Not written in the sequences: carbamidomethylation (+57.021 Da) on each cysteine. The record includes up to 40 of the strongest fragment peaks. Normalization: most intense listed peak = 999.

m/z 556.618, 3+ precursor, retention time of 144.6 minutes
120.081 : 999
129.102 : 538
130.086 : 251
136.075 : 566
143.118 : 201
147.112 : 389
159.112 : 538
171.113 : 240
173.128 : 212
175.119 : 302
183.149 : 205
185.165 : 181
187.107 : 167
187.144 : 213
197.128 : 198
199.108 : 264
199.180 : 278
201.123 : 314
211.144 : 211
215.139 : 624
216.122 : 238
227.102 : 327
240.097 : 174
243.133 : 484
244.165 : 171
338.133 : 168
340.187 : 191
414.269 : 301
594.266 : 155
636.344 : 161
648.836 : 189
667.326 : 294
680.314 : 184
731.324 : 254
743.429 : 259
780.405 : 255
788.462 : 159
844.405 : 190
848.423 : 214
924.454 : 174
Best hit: LEEPELLLHANM(ox)SR
Estimated confidence: probable, 90%
Other contenders: none in contention
Calculated monoisotopic mass: 1666.8349 Da
Intensity explained: 24%
Cleavages seen: 6 of 13
Protein match: Titin isoform X1 (ttn.1, A0AC58GHJ4)
Protein positions: 11492-11505
Taxon: Danio rerio
Precursor neutral mass: 1666.832 Da
Order taken from the database: L1-E2, P4-L7, A10-S13
Fragment matches:
- 175.119: y1
- 215.139: a2
- 243.133: b2
- 594.266: y5
- 648.836: y11++
- 667.326: y6-CH4SO
- 731.324: y6
- 780.405: y7-CH4SO
- 844.405: y7

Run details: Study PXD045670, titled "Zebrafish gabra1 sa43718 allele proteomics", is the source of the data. The biological source of the sample is Danio rerio. Experimental condition: material: whole brain homogenate. The enzyme used for digestion was trypsin. The instrument in this experiment was Q Exactive.